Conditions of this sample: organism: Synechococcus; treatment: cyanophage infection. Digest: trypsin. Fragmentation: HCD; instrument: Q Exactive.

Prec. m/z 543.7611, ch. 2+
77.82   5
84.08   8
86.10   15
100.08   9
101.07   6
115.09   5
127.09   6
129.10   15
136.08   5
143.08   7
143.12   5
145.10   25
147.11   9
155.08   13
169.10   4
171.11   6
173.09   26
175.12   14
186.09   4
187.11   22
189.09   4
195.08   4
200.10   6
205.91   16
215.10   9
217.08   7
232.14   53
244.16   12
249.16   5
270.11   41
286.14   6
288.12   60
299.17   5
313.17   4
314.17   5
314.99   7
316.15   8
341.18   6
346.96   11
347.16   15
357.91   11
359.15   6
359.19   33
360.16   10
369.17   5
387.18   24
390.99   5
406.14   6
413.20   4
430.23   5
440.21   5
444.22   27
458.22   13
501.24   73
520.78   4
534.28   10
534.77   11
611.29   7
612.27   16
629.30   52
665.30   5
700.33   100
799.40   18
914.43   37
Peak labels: 101.07 (Imm-Q), 143.12 (int VA-CO), 145.10 (a2), 155.08 (b2-H2O), 171.11 (int VA), 173.09 (b2), 175.12 (y1), 186.09 (int QG), 187.11 (int DV-CO), 189.09 (int TD-CO), 200.10 (int AQ), 215.10 (int DV), 217.08 (int TD), 232.14 (y2), 270.11 (b3-H2O), 286.14 (int DVA), 288.12 (b3), 299.17 (int VAQ), 316.15 (int TDV), 347.16 (y3), 359.19 (a4), 369.17 (b4-H2O), 387.18 (b4), 430.23 (a5), 440.21 (b5-H2O), 444.22 (y4), 458.22 (b5), 501.24 (y5), 612.27 (y6-NH3), 629.30 (y6), 700.33 (y7), 799.40 (y8), 914.43 (y9)
Sequences that fit:
#1 ATDVAQGPN(deam)GR - secure
Calculated monoisotopic mass: 1085.5102 Da | Backbone bonds with an ion: 9 of 10